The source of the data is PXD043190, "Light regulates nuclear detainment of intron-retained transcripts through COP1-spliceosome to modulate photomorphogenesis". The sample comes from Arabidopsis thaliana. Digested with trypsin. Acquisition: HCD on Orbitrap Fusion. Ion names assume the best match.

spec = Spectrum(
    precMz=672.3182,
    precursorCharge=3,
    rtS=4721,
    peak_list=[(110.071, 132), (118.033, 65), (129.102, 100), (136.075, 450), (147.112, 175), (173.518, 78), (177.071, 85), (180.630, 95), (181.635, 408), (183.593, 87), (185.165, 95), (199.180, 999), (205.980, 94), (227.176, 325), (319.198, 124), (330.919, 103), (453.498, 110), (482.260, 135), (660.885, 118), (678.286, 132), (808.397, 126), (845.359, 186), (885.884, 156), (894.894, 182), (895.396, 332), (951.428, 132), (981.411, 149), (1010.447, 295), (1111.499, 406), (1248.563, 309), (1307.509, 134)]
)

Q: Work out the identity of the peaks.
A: y1+ (147.112), y3+ (319.198), y4+ (482.260), y6+ (808.397), y8+ (1010.447), y9+ (1111.499), y10+ (1248.563), y13++ (845.359), y14++ (894.894), y15++ (951.428), b2+ (227.176), y1-H2O+ (129.102), y14-H2O++ (885.884), a2+ (199.180), immonium H (110.071), immonium Y (136.075), y14++ isotope (895.396)

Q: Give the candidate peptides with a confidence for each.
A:
* LLVDYYHTSDYYYTAK (prob. 0.99)

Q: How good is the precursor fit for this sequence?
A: By calculation the m/z is 672.3193, which means an error of -1.6 ppm.